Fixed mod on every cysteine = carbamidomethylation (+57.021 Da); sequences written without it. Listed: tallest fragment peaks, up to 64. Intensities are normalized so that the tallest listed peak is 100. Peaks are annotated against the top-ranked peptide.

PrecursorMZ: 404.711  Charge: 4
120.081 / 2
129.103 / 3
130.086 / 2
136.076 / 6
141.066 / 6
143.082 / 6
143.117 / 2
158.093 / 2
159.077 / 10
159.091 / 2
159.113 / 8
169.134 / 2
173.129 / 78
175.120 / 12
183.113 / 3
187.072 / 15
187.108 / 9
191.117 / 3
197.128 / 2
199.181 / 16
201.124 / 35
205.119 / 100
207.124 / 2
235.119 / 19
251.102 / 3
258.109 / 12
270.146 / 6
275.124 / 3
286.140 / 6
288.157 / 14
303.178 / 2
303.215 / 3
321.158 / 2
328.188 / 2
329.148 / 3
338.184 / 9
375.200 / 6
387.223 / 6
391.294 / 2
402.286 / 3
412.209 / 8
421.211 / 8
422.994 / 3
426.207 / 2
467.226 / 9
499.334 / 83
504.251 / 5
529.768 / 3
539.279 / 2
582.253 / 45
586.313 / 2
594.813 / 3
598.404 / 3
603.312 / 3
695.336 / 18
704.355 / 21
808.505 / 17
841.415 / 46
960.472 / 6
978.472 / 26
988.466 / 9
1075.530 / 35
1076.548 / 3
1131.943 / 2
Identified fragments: 143.082 b2, 158.093 y1-NH3, 175.120 y1, 258.109 b3, 286.140 internal DAV, 329.148 b4, 338.184 internal HTV, 375.200 y3, 412.209 y7-H2O 2+, 421.211 y7 2+, 467.226 internal HTVE, 504.251 y4, 539.279 parent 3+, 594.813 y10 2+, 603.312 y5, 704.355 y6, 841.415 y7, 960.472 y8-H2O, 978.472 y8, 1075.530 y9
Call: AADAVLPHHTVEAER
Reliability: very strong
Modifications: none | Elemental formula: C69H110N22O23 | Calculated monoisotopic mass: 1614.8114 Da | Intensity explained: 29% | Bond coverage: 12 of 14 | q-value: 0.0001 | Protein's organism: Trichoplusia ni | Neutral mass: 1614.815 Da | Stretches of unproven order: A13-E14

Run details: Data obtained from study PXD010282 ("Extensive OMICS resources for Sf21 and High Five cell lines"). Species listed for the study: Spodoptera frugiperda and Trichoplusia ni. Recorded for this sample: strain: High Five; material: cells; extract: tryptic peptides, high pH reversed-phase prefractionated; method: MaxQuant Andromeda peak list, HCD FTMS. The sample was digested using trypsin. Charge deconvolution was applied to those fragments whose charge was readable.